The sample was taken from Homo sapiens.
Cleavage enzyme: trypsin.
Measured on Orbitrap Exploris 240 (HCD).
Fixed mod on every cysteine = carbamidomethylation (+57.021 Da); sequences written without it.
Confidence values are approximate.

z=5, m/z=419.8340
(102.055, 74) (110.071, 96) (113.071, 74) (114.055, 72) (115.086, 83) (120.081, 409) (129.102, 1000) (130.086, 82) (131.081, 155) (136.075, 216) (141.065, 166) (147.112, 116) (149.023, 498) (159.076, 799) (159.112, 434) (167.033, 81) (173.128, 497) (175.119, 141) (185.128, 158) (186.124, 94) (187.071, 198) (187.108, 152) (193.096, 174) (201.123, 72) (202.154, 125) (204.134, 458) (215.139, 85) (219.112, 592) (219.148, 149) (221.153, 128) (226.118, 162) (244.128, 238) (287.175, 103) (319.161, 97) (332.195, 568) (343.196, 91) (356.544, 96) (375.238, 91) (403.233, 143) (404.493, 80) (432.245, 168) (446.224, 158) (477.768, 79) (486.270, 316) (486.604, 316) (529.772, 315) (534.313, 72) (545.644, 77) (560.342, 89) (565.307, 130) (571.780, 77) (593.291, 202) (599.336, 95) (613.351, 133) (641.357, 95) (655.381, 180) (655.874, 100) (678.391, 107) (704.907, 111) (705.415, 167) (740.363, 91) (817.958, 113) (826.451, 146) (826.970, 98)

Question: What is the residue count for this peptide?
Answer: Peptide length = 19 residues.

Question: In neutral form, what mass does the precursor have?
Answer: Result 2094.134 Da; calc: (m/z − 1.00728) × 5.

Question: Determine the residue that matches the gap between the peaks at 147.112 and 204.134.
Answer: The step is 57.022; glycine (G) has residue mass 57.021 and matches it.

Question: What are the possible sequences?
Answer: DAASVDKVLELKEHKLDGK (99%)

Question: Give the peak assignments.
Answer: immonium E (102.055), immonium H (110.071), y1-H2O (129.102), y1-NH3 (130.086), y1 (147.112), a2 (159.076), y2-H2O (186.124), b2 (187.071), y2-NH3 (187.108), y2 (204.134), y3 (319.161), int VDK (343.196), y9+++ (356.544), y4 (432.245), y8++ (477.768), y9++ (534.313), y5 (560.342), y16+++ (613.351), y11++ (655.381), y12++ (704.907), y12++ M+1 (705.415), y14-NH3++ (817.958)

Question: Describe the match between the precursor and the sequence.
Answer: Error +0.7 ppm vs. calculated m/z 419.8337.

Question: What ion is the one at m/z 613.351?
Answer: Peak at m/z 613.351, assigned y16+++: the last 16 residues (SVDKVLELKEHKLDGK), charge 3+.

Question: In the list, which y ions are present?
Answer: y1, y2, y3, y4, y5, y8, y9, y11, y12 and y16.

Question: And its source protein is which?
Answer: Heterogeneous nuclear ribonucleoprotein D-like (HNRNPDL, O14979), residues 198 to 216.